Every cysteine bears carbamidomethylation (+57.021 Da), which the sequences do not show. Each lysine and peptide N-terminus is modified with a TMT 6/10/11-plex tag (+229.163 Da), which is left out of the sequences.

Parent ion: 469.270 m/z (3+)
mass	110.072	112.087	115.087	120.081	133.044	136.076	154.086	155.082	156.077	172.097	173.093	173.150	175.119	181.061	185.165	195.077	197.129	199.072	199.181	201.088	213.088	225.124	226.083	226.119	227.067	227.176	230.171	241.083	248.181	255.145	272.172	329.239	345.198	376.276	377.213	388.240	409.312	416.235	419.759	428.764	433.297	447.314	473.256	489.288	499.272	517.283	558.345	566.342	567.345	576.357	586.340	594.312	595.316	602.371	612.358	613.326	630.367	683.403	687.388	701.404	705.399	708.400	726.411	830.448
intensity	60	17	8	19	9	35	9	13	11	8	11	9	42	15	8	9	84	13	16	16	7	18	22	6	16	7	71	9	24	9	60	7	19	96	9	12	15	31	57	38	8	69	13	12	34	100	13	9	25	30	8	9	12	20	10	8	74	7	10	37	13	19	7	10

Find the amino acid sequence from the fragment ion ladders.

Neutral precursor mass: 1404.788 Da, from m/z 469.270 at charge 3+.

y series, read from the C-terminus, beginning at water plus a proton (19.018):
y1 376.276: +357.258 = K(+229.16)
y2 447.314: +71.038 = A
y3 576.357: +129.043 = a mass that would fit E
y4 705.399: +129.042 = E
Taking the last y ion from MH+ leaves 700.40 = a stretch of undetermined residues

b ions, from the N-terminus, starting at a proton (1.007):
b1 345.198: +344.191 = a mass that would fit D, after taking off the terminal +229.16
b2 416.235: +71.037 = A
b3 517.283: +101.048 = T
b4 630.367: +113.084 = L/I
b5 701.404: +71.037 = A
b6 830.448: +129.044 = E
How far from the last b ion to MH+ minus water? 557.34 = a stretch of undetermined residues

From these steps alone: <344.191>ATLAE<129.043>AK. Read L as L or I.

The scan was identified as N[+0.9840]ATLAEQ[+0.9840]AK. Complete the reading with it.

The gap of 344.191 is [+229.1629]-N[+0.9840], calculated 344.190.
The gap of 129.043 is Q[+0.9840], calculated 129.043.
Calculated mass 1404.787 Da; observed 1404.788 Da.

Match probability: 99%
Identified fragments: 376.28: y1, 447.31: y2, 576.36: y3, 705.40: y4, 345.20: b1, 416.24: b2, 517.28: b3, 630.37: b4, 701.40: b5, 830.45: b6, 558.35: y3-H2O, 687.39: y4-H2O, 499.27: b3-H2O, 612.36: b4-H2O, 388.24: a2, 489.29: a3, 602.37: a4, 230.17: intact tag